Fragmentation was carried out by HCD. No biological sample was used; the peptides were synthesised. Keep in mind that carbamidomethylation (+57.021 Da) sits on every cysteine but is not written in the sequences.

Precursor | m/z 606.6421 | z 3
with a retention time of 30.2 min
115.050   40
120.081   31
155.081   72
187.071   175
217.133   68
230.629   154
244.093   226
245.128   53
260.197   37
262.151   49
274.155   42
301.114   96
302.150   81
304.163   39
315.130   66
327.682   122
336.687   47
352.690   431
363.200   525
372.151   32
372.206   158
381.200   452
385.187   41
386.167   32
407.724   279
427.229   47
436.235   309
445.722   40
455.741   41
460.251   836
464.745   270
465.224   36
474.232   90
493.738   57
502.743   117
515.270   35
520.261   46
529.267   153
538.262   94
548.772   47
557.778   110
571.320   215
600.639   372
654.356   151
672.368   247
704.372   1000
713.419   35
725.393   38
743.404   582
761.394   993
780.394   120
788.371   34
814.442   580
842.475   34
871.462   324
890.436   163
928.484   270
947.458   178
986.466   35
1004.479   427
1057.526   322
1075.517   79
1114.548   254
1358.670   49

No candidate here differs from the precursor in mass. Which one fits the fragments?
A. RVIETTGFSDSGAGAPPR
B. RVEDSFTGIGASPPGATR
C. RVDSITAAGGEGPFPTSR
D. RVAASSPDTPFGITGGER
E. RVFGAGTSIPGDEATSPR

Answer: C (RVDSITAAGGEGPFPTSR).

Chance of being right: 99%
Labelled peaks: 115.050 = internal GG, 120.081 = b2-NH3++, 155.081 = internal GP, 187.071 = internal GE, 217.133 = internal PF-CO, 230.629 = y4++, 244.093 = internal GGE, 245.128 = internal PF, 262.151 = y2+, 301.114 = internal GGEG, 302.150 = internal GPF, 304.163 = y5++, 315.130 = internal AGGE, 327.682 = b6-H2O++, 336.687 = b6++, 352.690 = y6++, 363.200 = y3+, 372.206 = b7++, 381.200 = y7++, 407.724 = b8++, 427.229 = b9-H2O++, 436.235 = b9++, 445.722 = y8++, 455.741 = b10-H2O++, 460.251 = y4+, 464.745 = b10++, 465.224 = y9-H2O++, 474.232 = y9++, 493.738 = y10-H2O++, 502.743 = y10++, 520.261 = b11-H2O++, 529.267 = b11++, 538.262 = y11++, 548.772 = b12-H2O++, 557.778 = b12++, 571.320 = b5+, 600.639 = precursor-H2O+++, 654.356 = b6-H2O+, 672.368 = b6+, 704.372 = y6+, 725.393 = b7-H2O+, 743.404 = b7+, 761.394 = y7+, 814.442 = b8+, 871.462 = b9+, 890.436 = y8+, 928.484 = b10+, 947.458 = y9+, 986.466 = y10-H2O+, 1004.479 = y10+, 1057.526 = b11+, 1075.517 = y11+, 1114.548 = b12+, 1358.670 = b14+